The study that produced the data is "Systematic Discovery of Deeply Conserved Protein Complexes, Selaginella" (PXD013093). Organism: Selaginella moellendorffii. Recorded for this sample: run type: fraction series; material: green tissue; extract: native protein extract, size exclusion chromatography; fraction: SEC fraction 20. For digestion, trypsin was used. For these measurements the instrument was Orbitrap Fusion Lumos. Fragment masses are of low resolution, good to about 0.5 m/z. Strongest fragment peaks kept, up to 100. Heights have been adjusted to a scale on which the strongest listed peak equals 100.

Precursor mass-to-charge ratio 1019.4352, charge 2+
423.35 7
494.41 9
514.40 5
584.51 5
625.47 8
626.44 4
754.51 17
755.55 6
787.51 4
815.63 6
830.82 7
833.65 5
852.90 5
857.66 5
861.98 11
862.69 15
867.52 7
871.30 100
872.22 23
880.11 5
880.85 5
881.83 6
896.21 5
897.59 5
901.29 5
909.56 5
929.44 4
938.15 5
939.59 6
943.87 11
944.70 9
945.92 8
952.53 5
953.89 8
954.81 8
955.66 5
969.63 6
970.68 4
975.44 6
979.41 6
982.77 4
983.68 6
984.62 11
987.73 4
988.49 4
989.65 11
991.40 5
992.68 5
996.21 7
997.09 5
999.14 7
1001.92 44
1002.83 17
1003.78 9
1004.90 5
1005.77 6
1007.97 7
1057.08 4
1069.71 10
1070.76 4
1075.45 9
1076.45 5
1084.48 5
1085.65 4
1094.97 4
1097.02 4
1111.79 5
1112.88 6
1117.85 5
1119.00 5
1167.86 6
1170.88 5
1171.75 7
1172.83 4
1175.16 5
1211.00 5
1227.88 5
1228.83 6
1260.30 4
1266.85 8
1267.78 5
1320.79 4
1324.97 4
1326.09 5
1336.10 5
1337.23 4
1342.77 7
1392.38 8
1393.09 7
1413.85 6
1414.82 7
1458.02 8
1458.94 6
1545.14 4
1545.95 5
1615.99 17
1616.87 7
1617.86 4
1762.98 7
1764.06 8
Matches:
1) [Gln->pyro-Glu]-QWPWDDGTDSLEMAFTR, probability 99%
Modifications: cyclisation to pyroglutamate on the N-terminus
Monoisotopic mass: 2036.8574 Da
Share of listed intensity explained: 34%
Backbone bonds with an ion: 10 of 16
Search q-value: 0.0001
Measured neutral mass: 2036.856 Da
Stretches of unproven order: Q1-W2, P3-D5, D6-T8, T16-R17
Explained peaks: 871.30: y15++, 1615.99: b14+, 754.51: y6+, 861.98: y15-H2O++, 1069.71: y9+, 494.41: y4+, 954.81: y8+, 625.47: y5+, 1764.06: b15+ iso1, 1171.75: b10+, 1762.98: b15+, 1342.77: y12+, 1616.87: b14+ iso1, 423.35: y3+, 969.63: b8+, 1413.85: b12+, 755.55: y6+ iso1, 955.66: y8+ iso1, 952.53: b8-NH3+, 1172.83: b10+ iso1, 1070.76: y9+ iso1, 970.68: b8+ iso1